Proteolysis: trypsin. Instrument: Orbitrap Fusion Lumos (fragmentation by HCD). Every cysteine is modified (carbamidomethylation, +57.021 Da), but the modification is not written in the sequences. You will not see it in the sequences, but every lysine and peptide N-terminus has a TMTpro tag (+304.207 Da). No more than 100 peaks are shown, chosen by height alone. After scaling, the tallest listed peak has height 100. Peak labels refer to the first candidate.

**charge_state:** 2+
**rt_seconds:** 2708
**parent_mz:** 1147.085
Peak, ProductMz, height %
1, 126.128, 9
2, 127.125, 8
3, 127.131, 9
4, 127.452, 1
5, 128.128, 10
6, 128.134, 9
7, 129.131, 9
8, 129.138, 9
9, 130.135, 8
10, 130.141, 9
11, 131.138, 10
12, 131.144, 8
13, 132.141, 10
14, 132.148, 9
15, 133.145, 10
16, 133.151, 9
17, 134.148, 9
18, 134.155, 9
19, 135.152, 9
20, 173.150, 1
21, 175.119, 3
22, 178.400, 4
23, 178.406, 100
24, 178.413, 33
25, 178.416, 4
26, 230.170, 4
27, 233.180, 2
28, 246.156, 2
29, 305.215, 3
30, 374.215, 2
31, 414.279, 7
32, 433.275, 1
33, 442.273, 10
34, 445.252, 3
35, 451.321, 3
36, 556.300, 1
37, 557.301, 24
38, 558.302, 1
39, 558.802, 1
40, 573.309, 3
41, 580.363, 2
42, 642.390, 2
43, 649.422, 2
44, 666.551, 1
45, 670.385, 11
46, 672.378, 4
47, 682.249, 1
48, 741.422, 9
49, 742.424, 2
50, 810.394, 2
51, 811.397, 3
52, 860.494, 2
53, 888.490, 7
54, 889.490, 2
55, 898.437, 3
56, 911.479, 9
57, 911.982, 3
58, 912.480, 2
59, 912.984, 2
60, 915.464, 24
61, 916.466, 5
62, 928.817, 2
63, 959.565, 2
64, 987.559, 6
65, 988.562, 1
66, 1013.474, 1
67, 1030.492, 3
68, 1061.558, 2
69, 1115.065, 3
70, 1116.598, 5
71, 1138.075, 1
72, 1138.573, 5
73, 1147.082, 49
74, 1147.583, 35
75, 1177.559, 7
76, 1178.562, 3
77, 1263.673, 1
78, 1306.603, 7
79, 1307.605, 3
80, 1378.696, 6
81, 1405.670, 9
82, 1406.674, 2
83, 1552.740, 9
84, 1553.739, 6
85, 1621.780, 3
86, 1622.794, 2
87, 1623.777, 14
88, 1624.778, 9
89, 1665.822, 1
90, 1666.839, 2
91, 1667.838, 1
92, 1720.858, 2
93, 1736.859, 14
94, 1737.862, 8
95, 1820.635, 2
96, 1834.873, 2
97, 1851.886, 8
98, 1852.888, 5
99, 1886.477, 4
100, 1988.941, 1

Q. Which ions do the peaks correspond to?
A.
175.119,y_1
246.156,y_2
374.215,y_4
445.252,y_5
573.309,y_6
672.378,y_7
915.464,y_9
1030.492,y_10
1177.559,y_11
1306.603,y_12
1405.670,y_13
1552.740,y_14
1623.777,y_15
1736.859,y_16
1851.886,y_17
442.273,b_1
557.301,b_2
670.385,b_3
741.422,b_4
888.490,b_5
987.559,b_6
1116.598,b_7
1263.673,b_8
1378.696,b_9
1621.780,b_11
811.397,b_11^2
1720.858,b_12
898.437,y_9-NH3
1013.474,y_10-NH3
1834.873,y_17-NH3
414.279,a_1
642.390,a_3
860.494,a_5
959.565,a_6
1138.075,precursor-H2O^2
1138.573,precursor-NH3^2
1147.082,precursor^2
305.215,cleaved tag
126.128,reporter ion
127.125,reporter ion
127.131,reporter ion
128.128,reporter ion
128.134,reporter ion
129.131,reporter ion
129.138,reporter ion
130.135,reporter ion
130.141,reporter ion
131.138,reporter ion
131.144,reporter ion
132.141,reporter ion
132.148,reporter ion
133.145,reporter ion
133.151,reporter ion
134.148,reporter ion
134.155,reporter ion
135.152,reporter ion
558.302,b_2 M+1
742.424,b_4 M+1
889.490,b_5 M+1
916.466,y_9 M+1
988.562,b_6 M+1
1147.583,precursor^2 M+1
1178.562,y_11 M+1
1307.605,y_12 M+1
1406.674,y_13 M+1
1553.739,y_14 M+1
1622.794,b_11 M+1
1624.778,y_15 M+1
1737.862,y_16 M+1
1852.888,y_17 M+1

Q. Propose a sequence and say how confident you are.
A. HDIAFVEFDNEVQAGAAR - 99%